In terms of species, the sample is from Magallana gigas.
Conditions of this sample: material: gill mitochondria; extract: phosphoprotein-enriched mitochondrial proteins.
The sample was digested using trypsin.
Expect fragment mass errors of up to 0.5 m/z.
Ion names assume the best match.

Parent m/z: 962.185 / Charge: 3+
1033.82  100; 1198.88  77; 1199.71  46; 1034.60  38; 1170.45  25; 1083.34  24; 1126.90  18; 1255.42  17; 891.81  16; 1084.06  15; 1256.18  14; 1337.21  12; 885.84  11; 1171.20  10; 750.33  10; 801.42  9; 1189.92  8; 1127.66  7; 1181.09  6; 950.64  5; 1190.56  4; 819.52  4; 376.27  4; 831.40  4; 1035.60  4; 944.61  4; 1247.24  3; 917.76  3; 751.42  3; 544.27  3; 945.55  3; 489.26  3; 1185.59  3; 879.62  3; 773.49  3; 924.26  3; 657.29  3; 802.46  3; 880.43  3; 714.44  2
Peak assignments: y18(2+) (1033.82), y22(2+) (1198.88), y21(2+) (1170.45), y19(2+) (1083.34), y20(2+) (1126.90), y23(2+) (1255.42), y24(3+) (891.81), b8-H2O (801.42), y22-H2O(2+) or y22-NH3(2+) (1189.92), b8 (819.52), b3 (376.27), b4 (489.26), y17(3+) (657.29), b8-H2O isotope (802.46)
Peptide candidates:
1. VLYIGSSVPLETTEGLEAIQQPLRDR (prob. 60%)